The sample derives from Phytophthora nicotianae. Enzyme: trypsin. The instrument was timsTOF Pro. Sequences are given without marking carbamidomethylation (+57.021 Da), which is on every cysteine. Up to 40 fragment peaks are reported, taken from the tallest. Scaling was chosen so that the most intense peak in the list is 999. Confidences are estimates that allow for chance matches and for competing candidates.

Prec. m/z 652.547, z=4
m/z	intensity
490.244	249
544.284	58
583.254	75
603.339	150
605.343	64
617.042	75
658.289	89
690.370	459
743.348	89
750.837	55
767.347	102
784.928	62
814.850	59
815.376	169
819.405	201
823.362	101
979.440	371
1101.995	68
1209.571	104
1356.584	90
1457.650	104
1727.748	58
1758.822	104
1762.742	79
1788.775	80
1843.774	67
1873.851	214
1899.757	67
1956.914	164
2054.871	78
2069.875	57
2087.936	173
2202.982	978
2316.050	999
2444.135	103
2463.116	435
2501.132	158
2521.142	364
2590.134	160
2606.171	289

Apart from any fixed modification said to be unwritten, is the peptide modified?
The answer is no.

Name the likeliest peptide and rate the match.
1. SGFLDDVDYHHLTQCESLEDVK (99%)

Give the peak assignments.
y4+: 490.24
y5+: 603.34
y6+: 690.37
y7+: 819.41
y8+: 979.44
y14+: 1758.82
y15+: 1873.85
y17+: 2087.94
y18+: 2202.98
y18++: 1102.00
y19+: 2316.05
y20+: 2463.12
b13++: 750.84
b15+: 1788.78

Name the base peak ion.
m/z 2316.050 = y19+; the last 19 residues (LDDVDYHHLTQCESLEDVK), charge 1+.